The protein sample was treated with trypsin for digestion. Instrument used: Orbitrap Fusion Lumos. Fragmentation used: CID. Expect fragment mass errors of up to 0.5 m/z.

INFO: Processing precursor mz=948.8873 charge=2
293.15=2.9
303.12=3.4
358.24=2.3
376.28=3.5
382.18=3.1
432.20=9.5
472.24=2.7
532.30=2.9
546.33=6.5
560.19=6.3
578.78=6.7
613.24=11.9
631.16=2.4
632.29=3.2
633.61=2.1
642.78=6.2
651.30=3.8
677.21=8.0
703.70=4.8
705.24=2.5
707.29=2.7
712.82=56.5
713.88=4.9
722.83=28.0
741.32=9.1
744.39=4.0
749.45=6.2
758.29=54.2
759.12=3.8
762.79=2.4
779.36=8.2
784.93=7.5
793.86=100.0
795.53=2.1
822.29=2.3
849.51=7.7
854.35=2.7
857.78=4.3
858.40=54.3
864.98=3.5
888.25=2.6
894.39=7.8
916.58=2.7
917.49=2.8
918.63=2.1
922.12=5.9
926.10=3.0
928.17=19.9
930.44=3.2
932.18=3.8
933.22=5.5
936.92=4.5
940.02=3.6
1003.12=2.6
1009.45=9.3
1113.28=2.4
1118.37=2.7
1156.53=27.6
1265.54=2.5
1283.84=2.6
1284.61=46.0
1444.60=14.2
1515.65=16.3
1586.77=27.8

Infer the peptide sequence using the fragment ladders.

The precursor appears at m/z 948.8873 with charge 2+; its neutral mass is 1895.760 Da.

y series read C-terminus first; origin at water plus a proton (19.018):
y? 382.18: +363.16 = a gap (residues unknown)
y? 613.24: +231.06 = a gap that may be A + C(+57.02) (this step gives no order)
y? 741.32: +128.08 = Q
y? 1118.37: +377.05 = a gap (residues unknown)
y? 1265.54: +147.17 = F
Final y -> MH+: 631.23 = a gap (residues unknown)

b series, reading in from the N-terminus, initial value a proton (1.007):
b1 358.24: +357.23 = Q with the terminal +229.16
b2 472.24: +114.00 = N
b3 632.29: +160.05 = C(+57.02)
b4 779.36: +147.07 = F
b5 894.39: +115.03 = D
b6 1009.45: +115.06 = D
b7 1156.53: +147.08 = F
b8 1284.61: +128.08 = Q
b9 1444.60: +159.99 = C(+57.02)
b10 1515.65: +71.05 = A
b11 1586.77: +71.12 = A
Whole peptide (MH+, less water) minus the last b ion: 291.99 = a gap that may be E + Y (this step gives no order)

What the steps support is [+229.1629]-QNC[+57.0215]FDDFQC[+57.0215]AA<gap 291.99>; they leave the rest open.

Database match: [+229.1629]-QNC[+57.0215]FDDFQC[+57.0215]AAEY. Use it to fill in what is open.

Gap 291.99 -> EY (292.106)
Whole peptide: calculated 1895.766 Da, measured 1895.760.

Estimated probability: 99%
Annotation:
293.15	y2-H2O
358.24	b1
382.18	y3
472.24	b2
613.24	y5
632.29	b3
741.32	y6
779.36	b4
894.39	b5
940.02	prec-H2O 2+
1009.45	b6
1118.37	y9
1156.53	b7
1265.54	y10
1284.61	b8
1444.60	b9
1515.65	b10
1586.77	b11